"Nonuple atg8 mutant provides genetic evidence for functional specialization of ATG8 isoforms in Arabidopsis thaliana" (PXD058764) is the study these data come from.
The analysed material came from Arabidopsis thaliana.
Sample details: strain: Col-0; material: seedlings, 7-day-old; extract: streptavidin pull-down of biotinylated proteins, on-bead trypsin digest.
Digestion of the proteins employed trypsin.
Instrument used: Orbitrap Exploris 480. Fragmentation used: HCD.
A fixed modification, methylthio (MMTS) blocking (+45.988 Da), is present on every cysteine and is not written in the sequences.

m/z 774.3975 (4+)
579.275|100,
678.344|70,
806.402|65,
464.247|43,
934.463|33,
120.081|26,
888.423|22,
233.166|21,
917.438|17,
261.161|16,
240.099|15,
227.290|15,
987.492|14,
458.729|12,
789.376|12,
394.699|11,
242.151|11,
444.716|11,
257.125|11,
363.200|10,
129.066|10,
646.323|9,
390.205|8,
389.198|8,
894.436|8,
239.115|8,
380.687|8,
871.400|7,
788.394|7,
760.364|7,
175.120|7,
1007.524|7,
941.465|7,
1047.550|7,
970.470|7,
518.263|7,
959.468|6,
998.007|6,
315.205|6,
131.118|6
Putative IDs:
#1 FLEQQNQVLQTK(+162.05)WELLQQVDTSTR (highly likely, 90%)
Modified residues: a hexose on K12
Precursor mass error: -0.3 ppm
Species: Homo sapiens
Neutral mass: 3093.561 Da
Residues the ladder does not order: F1-L2, Q10-L15, S22-T23
Peaks accounted for: imm F (120.081), y1 (175.120), a2 (233.166), internal LQ (242.151), internal QQ (257.125), b2 (261.161), y3 (363.200), b3 (390.205), y7-H2O^2+ (394.699), y8-H2O^2+ (458.729), y4 (464.247), b4 (518.263), y5 (579.275), b5 (646.323), y6 (678.344), b6 (760.364), y7-H2O (788.394), y7-NH3 (789.376), y7 (806.402), b7-NH3 (871.400), b7 (888.423), y8-NH3 (917.438), y8 (934.463), b14-NH3^2+ (959.468), b8-NH3 (970.470), b8 (987.492), y15^2+ (998.007), y9 (1047.550)